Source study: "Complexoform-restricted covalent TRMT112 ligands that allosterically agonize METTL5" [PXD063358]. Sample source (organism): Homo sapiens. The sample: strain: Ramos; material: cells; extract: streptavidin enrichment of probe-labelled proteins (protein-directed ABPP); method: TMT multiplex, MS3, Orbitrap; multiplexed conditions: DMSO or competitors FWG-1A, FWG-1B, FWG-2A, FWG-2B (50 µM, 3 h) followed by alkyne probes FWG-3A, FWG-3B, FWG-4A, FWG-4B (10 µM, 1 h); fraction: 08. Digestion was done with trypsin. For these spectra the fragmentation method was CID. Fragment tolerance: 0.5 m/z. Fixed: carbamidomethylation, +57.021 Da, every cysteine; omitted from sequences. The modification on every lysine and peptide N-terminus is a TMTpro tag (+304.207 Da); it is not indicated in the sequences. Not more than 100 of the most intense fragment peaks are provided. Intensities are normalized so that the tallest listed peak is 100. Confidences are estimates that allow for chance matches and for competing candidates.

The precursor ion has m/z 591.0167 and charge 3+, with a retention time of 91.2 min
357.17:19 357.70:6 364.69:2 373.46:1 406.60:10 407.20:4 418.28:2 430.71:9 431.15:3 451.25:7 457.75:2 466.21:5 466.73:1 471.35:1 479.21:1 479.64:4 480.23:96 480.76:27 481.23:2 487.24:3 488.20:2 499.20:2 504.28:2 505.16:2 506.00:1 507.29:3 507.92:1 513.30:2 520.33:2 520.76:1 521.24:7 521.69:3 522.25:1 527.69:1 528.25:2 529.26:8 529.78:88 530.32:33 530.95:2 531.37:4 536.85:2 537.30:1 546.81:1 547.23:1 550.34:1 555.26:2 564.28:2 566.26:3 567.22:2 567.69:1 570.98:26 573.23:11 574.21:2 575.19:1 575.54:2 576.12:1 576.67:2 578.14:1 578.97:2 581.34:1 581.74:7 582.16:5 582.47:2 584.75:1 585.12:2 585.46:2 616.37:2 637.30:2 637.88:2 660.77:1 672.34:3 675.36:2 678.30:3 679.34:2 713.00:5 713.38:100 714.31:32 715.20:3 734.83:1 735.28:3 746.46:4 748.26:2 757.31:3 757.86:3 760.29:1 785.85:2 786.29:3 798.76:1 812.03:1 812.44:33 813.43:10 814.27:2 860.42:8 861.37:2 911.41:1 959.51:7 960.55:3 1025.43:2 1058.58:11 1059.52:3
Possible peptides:
1. LLGSANVVPEALQR - 99%
Modifications: only the fixed ones | Protein match: [F-actin]-monooxygenase MICAL1 (MICAL1, Q8TDZ2) | Protein positions: 319-332 | Species: Homo sapiens | Order not shown by the fragments: L1-A5, P9-E10, L12-R14
Assignments: 713.38 (y6), 480.23 (b7(2+)), 529.78 (b8(2+)), 812.44 (y7), 714.31 (y6 M+1), 357.17 (y6(2+)), 1058.58 (b8), 813.43 (y7 M+1), 406.60 (y7(2+)), 430.71 (b6(2+)), 860.42 (b6), 959.51 (b7), 746.46 (b5), 1059.52 (b8 M+1), 487.24 (y4), 678.30 (b11(2+)), 960.55 (b7 M+1), 861.37 (b6 M+1)